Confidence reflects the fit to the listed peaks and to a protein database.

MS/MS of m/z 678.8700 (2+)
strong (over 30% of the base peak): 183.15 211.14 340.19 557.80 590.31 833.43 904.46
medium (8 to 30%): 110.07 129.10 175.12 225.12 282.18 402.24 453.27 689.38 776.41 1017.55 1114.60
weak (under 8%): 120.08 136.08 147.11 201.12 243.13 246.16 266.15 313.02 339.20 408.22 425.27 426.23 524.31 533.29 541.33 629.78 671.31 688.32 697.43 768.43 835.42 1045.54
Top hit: [Acetyl]-SLPIAGSVGMGVAR
Match confidence: high
Mods: acetylation on the N-terminus
Elemental formula: C58H101N17O18S
Explained intensity: 84%
Taxon: Homo sapiens
Fragment assignments:
904.46 y10+
833.43 y9+
183.15 int LP-CO
557.80 y12++
590.31 y6+
340.19 b3+
211.14 int LP
1114.60 y12+
282.18 int PIA
776.41 y8+
689.38 y7+
1017.55 y11+
453.27 b4+
175.12 y1+
402.24 y4+
225.12 b2-H2O+
339.20 int PIAG
246.16 y2+
533.29 y5+
524.31 b5+
426.23 int PIAGS
243.13 b2+
425.27 a4+

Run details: Material from Homo sapiens was analysed. Fragmentation: HCD.